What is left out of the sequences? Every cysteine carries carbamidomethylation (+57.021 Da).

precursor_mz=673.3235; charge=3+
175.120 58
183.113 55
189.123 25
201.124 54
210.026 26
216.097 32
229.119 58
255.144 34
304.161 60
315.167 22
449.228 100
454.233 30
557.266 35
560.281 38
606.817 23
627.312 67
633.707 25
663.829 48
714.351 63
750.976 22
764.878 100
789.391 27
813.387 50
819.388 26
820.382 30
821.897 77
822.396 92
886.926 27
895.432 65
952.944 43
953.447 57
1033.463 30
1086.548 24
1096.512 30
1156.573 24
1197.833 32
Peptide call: LDFNTTNVTDNRPPEER
Certainty: 99%
Other possibilities: none found
Mods: none | Precursor mass error: -0.7 ppm | Share of listed intensity explained: 71% | Bonds covered: 11 of 16 | Termini: one end was not made by the enzyme
Peak labels:
- y1, 175.12
- y2, 304.16
- y5, 627.31
- y7++, 449.23
- y9++, 557.27
- y11++, 663.83
- y12++, 714.35
- y13++, 764.88
- y14++, 821.90
- y15++, 895.43
- y16++, 952.94
- b2, 229.12
- y9-NH3, 1096.51
- y14-NH3++, 813.39
- y15-NH3++, 886.93
- a2, 201.12
- internal NT, 216.10
- internal TNV, 315.17
- y14++ iso1, 822.40
- y16++ iso1, 953.45

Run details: Sample conditions: organism: Plasmodium falciparum. The digesting enzyme was trypsin. Method used for fragmentation: HCD.